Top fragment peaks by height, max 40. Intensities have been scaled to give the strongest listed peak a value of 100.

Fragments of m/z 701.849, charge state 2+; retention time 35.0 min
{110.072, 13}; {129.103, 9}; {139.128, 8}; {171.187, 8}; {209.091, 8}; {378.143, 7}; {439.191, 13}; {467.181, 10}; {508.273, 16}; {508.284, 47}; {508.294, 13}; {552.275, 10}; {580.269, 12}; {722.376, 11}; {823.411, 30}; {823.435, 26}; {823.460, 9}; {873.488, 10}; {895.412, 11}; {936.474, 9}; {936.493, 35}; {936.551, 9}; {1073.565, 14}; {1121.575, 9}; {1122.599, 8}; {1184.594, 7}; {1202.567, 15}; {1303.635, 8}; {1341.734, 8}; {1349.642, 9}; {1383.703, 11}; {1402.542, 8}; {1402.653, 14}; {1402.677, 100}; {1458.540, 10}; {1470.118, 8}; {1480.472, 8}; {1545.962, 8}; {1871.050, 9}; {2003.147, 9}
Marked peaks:
ion	m/z
H immonium	110.072
a(4)	439.191
b(4)	467.181
y(4)	508.284
a(5)	552.275
b(5)	580.269
y(6)	722.376
y(7)	823.435
b(8)	895.412
y(8)	936.493
y(9)	1073.565
y(10)-H2O	1184.594
prec	1402.677
Peptide matches:
- AEEHLTVDARVY	0.90
Modified residues: none
Calculated monoisotopic mass: 1401.6888 Da
Protein: ADP-sugar pyrophosphatase (NUDT5, Q9UKK9)
Location: 187-198
Protein's organism: Homo sapiens
Measured neutral mass: 1401.683 Da

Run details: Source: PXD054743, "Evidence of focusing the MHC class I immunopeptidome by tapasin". The sample material stems from Homo sapiens. Protease: none. MS/MS acquired on TripleTOF 5600.